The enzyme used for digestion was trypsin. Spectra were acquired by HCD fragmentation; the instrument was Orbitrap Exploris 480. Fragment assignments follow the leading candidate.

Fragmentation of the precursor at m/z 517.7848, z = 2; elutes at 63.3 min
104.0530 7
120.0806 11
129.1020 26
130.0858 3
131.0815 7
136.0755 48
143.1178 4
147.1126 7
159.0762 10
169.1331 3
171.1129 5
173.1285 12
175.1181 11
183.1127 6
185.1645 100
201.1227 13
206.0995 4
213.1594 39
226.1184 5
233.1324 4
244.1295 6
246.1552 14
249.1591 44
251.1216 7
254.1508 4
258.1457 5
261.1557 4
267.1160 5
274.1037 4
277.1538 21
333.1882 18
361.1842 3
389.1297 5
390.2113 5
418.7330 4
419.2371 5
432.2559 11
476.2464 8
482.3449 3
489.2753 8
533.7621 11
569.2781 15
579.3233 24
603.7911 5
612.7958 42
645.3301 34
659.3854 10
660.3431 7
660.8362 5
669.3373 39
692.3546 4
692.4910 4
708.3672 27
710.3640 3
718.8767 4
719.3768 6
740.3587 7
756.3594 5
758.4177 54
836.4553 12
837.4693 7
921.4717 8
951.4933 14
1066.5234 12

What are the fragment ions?
175.1181 is y1 | 246.1552 is y2 | 361.1842 is y3 | 645.3301 is y6 | 758.4177 is y7 | 921.4717 is y8 | 277.1538 is b2 | 249.1591 is a2 | 136.0755 is immonium Y

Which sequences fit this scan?
LYLGNLDAR - 99%
Looks chimeric with: LVLSADDKEFVGTR, charge 3, m/z 517.28; its peaks: 213.1594 is b2 | 333.1882 is y3 | 432.2559 is y4 | 579.3233 is y5 | 708.3672 is y6 | 836.4553 is y7